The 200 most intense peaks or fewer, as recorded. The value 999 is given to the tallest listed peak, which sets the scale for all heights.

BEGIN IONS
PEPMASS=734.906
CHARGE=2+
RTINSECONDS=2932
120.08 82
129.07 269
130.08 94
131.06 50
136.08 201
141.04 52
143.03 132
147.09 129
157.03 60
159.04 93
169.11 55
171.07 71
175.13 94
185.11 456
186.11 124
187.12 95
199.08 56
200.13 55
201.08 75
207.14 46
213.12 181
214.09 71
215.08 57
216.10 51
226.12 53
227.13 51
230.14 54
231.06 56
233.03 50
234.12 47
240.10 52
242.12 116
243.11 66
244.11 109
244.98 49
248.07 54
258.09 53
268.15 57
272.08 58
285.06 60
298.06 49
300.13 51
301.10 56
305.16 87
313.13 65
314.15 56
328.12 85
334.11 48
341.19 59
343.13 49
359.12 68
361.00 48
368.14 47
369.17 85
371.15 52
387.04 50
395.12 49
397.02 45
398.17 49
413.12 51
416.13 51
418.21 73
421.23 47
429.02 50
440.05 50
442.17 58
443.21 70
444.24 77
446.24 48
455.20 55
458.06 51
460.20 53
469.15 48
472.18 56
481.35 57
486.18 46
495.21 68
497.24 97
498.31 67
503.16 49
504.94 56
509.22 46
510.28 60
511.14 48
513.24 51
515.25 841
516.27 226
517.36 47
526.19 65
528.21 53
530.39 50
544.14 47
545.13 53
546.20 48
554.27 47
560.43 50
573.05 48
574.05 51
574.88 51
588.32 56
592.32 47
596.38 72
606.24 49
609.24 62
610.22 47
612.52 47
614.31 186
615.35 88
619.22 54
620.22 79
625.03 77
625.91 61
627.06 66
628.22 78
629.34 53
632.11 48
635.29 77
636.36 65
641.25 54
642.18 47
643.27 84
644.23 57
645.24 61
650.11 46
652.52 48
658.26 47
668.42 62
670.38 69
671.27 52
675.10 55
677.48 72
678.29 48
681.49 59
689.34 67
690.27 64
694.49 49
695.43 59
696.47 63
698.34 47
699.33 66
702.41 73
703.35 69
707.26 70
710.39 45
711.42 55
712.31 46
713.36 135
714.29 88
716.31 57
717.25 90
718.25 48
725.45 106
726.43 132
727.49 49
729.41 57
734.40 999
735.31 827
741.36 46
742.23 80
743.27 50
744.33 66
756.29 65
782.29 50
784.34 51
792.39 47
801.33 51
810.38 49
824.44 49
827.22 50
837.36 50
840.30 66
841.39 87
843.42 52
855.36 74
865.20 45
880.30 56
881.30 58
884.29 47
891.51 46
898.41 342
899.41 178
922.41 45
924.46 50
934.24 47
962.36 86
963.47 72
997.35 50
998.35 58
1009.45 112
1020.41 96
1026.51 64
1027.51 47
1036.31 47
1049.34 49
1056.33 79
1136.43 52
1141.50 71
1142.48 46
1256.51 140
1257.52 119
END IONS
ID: VIDDQGQVVPLGTK (99%)
Modifications: none
Elemental formula: C64H109N17O22
Theoretical neutral mass: 1467.7933 Da
Explained intensity: 28%
Bonds covered: 12 of 13
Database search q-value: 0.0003
Protein match: Acyl-CoA synthetase (A0A913XDE8)
Protein positions: 392-405
Protein's organism: Exaiptasia diaphana
Residues whose order the peaks leave open: V1-I2
Fragment assignments:
| m/z | ion |
|---|---|
| 129.07 | y1-H2O |
| 147.09 | y1 |
| 185.11 | a2 |
| 213.12 | b2 |
| 231.06 | y2-NH3 |
| 248.07 | y2 |
| 300.13 | a3 |
| 305.16 | y3 |
| 328.12 | b3 |
| 418.21 | y4 |
| 443.21 | b4 |
| 497.24 | y5-H2O |
| 515.25 | y5 |
| 516.27 | y5 isotope |
| 554.27 | b5-NH3 |
| 614.31 | y6 |
| 615.35 | y6 isotope |
| 628.22 | b6 |
| 713.36 | y7 |
| 756.29 | b7 |
| 824.44 | y8-NH3 |
| 837.36 | b8-H2O |
| 841.39 | y8 |
| 855.36 | b8 |
| 898.41 | y9 |
| 899.41 | y9 isotope |
| 1009.45 | y10-NH3 |
| 1026.51 | y10 |
| 1027.51 | y10 isotope |
| 1141.50 | y11 |
| 1142.48 | y11 isotope |
| 1256.51 | y12 |
| 1257.52 | y12 isotope |

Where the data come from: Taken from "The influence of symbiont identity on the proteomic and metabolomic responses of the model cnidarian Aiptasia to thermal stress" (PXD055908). Taxon: Exaiptasia diaphana. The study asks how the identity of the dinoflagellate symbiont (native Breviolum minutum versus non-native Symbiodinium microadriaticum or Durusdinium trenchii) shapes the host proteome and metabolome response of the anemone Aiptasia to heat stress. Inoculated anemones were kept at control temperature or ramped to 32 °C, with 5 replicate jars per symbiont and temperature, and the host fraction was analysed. Conditions of this sample: material: host tissue fraction (symbionts removed). enzyme=trypsin. Fragmentation by HCD; spectra measured on Orbitrap Fusion Lumos. MS2 resolution: low (0.5 m/z tolerance).